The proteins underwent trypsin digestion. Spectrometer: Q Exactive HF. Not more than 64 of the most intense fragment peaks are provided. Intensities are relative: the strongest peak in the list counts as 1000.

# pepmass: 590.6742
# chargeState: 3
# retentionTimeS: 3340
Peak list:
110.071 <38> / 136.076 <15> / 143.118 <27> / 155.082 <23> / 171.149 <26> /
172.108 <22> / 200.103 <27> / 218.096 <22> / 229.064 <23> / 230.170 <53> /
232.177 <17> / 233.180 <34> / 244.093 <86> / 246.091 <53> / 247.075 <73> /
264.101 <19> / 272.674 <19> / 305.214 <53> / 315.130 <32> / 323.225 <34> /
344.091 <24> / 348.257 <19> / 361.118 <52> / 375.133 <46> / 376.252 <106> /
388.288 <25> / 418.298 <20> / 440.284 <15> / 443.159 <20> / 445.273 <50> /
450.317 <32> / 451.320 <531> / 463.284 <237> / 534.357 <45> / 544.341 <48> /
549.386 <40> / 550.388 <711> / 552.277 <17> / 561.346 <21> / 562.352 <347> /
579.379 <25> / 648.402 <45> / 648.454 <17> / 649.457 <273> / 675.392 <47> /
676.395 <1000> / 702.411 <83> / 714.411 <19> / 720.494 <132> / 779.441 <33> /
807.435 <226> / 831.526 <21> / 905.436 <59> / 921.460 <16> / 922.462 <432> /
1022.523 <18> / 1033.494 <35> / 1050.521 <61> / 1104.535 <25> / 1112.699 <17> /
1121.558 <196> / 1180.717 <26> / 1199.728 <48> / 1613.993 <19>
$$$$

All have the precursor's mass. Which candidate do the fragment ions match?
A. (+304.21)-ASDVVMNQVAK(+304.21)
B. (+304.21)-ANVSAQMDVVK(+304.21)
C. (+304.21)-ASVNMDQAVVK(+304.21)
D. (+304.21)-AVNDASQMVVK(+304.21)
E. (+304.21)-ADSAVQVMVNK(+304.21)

C fits best. Number of matched b and y ions: 3 for A, 6 for B, 12 for C, 5 for D and 3 for E.

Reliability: 0.99
Fragment ions: 172.108 (int(QA-CO)); 200.103 (int(QA)); 218.096 (int(NM-CO)); 244.093 (int(DQ)); 246.091 (int(NM)); 247.075 (int(MD)); 305.214 (cleaved tag); 315.130 (int(DQA)); 348.257 (a1); 361.118 (int(NMD)); 375.133 (int(MDQ)); 376.252 (b1); 445.273 (b2-H2O); 451.320 (y1); 463.284 (b2); 534.357 (a3); 544.341 (b3-H2O); 550.388 (y2); 562.352 (b3); 648.402 (a4); 649.457 (y3); 676.395 (b4); 720.494 (y4); 779.441 (a5); 807.435 (b5); 831.526 (y5-NH3); 905.436 (b6-NH3); 922.462 (b6); 1022.523 (a7); 1033.494 (b7-NH3); 1050.521 (b7); 1104.535 (b8-NH3); 1121.558 (b8)